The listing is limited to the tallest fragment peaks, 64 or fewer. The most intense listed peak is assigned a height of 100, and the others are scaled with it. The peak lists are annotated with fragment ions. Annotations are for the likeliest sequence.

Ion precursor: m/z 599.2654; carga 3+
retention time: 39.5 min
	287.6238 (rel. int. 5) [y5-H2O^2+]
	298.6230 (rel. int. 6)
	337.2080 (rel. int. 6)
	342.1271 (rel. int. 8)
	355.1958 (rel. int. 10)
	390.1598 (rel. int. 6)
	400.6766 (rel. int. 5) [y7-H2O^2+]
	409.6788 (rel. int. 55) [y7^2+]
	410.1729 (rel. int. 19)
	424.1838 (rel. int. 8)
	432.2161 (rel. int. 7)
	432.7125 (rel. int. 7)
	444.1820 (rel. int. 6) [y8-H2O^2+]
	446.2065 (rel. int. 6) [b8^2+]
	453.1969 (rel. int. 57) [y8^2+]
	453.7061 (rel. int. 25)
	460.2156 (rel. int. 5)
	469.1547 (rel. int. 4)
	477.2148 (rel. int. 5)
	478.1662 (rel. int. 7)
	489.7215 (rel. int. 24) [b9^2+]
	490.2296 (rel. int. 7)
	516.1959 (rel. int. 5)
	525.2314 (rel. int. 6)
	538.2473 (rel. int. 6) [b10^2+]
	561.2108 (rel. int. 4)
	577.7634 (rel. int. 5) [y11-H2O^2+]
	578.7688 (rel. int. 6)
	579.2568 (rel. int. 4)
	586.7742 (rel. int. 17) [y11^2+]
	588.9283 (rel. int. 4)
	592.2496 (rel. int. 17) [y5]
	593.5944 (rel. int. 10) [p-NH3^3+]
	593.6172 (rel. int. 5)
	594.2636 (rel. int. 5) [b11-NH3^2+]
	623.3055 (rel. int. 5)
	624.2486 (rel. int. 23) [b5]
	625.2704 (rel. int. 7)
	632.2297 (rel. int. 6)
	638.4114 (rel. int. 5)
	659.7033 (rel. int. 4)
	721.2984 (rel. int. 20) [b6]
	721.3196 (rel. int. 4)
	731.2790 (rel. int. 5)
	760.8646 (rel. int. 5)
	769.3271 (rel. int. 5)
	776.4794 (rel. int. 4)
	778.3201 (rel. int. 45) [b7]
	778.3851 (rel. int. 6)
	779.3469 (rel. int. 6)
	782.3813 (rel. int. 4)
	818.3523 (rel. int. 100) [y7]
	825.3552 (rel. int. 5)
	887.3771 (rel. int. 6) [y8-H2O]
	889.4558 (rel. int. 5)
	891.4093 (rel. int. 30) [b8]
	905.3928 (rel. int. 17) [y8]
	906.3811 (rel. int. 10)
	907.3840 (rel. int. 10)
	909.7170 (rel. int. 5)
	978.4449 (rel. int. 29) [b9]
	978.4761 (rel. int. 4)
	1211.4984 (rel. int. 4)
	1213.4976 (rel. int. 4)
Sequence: KN(+0.98)C(+57.02)GYPGISPEDC(+57.02)AAR [0.95]
Modified residues: deamidation on N2, carbamidomethylation on C3 and carbamidomethylation on C13
Calculated monoisotopic mass: 1794.7665 Da
Precursor error: +4.4 ppm
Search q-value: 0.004
Protein: Trefoil factor 2 (TFF2, A0A8D1EDB7)
Protein positions: 125-140
Order taken from the database: K1-Y5, D12-R16

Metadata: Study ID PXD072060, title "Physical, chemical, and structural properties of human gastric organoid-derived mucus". The study's record names Homo sapiens and Sus scrofa domesticus. Digestion: trypsin. Recorded on Bruker Daltonics timsTOF series.